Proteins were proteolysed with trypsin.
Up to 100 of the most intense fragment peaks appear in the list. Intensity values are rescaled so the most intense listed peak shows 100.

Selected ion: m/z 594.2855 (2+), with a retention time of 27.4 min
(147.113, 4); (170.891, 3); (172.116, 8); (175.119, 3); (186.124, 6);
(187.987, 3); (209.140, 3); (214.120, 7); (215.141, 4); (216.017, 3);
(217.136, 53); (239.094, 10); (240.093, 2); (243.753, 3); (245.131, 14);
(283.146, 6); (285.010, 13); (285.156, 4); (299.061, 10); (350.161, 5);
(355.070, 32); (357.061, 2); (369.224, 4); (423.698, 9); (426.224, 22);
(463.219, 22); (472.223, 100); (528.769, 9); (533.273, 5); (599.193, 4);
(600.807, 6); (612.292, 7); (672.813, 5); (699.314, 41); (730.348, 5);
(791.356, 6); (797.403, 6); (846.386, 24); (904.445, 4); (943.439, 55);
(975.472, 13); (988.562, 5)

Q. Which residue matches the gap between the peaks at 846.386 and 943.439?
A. The step is 97.053; proline (P) has residue mass 97.053 and matches it.

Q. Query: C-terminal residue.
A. Arginine [R].

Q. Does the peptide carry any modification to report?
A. Negative.

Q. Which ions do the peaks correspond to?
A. 175.12 (y1+) | 426.22 (y4+) | 612.29 (y6+) | 699.31 (y7+) | 350.16 (y7++) | 846.39 (y8+) | 423.70 (y8++) | 943.44 (y9+) | 472.22 (y9++) | 528.77 (y10++) | 245.13 (b2+) | 463.22 (y9-H2O++) | 217.14 (a2+)

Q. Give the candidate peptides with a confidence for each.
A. MLPFSADHGGR
P(correct): 99%

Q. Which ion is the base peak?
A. Peak at m/z 472.223, assigned y9++: the last 9 residues (PFSADHGGR), charge 2+.